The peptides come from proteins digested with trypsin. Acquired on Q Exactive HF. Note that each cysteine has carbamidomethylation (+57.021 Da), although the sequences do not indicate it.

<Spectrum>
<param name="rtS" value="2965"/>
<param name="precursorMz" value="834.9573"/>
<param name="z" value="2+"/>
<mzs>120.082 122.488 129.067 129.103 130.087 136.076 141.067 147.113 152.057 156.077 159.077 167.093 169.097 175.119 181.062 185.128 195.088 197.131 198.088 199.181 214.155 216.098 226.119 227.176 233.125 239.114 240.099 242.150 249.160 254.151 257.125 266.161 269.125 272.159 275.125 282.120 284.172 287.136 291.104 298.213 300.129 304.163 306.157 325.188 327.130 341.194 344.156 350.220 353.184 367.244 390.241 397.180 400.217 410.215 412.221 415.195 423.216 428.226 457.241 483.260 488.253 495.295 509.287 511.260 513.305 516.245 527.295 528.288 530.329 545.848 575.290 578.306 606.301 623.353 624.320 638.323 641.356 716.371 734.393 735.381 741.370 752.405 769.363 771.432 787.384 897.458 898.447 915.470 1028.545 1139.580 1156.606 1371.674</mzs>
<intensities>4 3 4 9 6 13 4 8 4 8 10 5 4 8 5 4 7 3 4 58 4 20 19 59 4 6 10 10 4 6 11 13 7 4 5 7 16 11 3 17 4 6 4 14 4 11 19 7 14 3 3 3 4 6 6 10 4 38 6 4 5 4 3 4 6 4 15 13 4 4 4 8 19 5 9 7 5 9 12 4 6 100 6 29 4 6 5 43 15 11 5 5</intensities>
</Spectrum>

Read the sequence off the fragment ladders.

In neutral form, the 2+ precursor at m/z 834.9573 has a mass of 1667.900 Da.

y series, reading in from the C-terminus, initial value water plus a proton (19.018):
y1 147.113: +128.095 = K
y2 284.172: +137.059 = H
y3 341.194: +57.022 = G
y4 428.226: +87.032 = S
y5 527.295: +99.069 = V
y7 752.405: +225.110 = possibly P + Q (order not shown)
y8 915.470: +163.065 = Y
y9 1028.545: +113.075 = L/I
y10 1156.606: +128.061 = Q
Delta mass, final y ion to intact peptide (MH+): 512.30 = a gap that this step does not resolve

Starting from a proton (1.007), the b series reads from the N-terminus:
b2 227.176: +226.169 = possibly L/I + L/I
b3 298.213: +71.037 = A
b5 513.305: +215.092 = possibly N + T, or Q + S (order not shown)

That gives [226.169]A[215.092]QLY[225.110]VSGHK; these steps do not settle the rest. Mass does not tell L from I, so L stands for either.

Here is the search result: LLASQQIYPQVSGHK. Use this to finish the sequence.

- LL: calculated 226.168, observed 226.169
- SQ: calculated 215.091, observed 215.092
- PQ: calculated 225.111, observed 225.110
The peptide's calculated mass is 1667.900 Da.

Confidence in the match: 99%
What each peak is: y1-18 at 129.103; y1-17 at 130.087; Y immonium at 136.076; int AS-18 at 141.067; y1 at 147.113; int AS at 159.077; int GH-28 at 167.093; int LA at 185.128; int GH at 195.088; int SQ-18 at 198.088; a2 at 199.181; int QI-28 at 214.155; int SQ at 216.098; int PQ at 226.119; b2 at 227.176; int QI at 242.150; int LAS-18 at 254.151; int QQ at 257.125; y2-18 at 266.161; int ASQ-18 at 269.125; int LAS at 272.159; int SGH at 282.120; y2 at 284.172; int ASQ at 287.136; b3 at 298.213; int PQV at 325.188; y3 at 341.194; int SQQ at 344.156; int LASQ at 400.217; y4-18 at 410.215; int PQVS at 412.221; int ASQQ at 415.195; y4 at 428.226; int SQQI at 457.241; int YPQV at 488.253; b5-18 at 495.295; y5-18 at 509.287; b5 at 513.305; y5 at 527.295; int PQVSGH at 606.301; b6-18 at 623.353; y6-17 at 638.323; y7-18 at 734.393; y7-17 at 735.381; y7 at 752.405; y8-18 at 897.458; y8-17 at 898.447; y8 at 915.470; y9 at 1028.545; y10-17 at 1139.580; y10 at 1156.606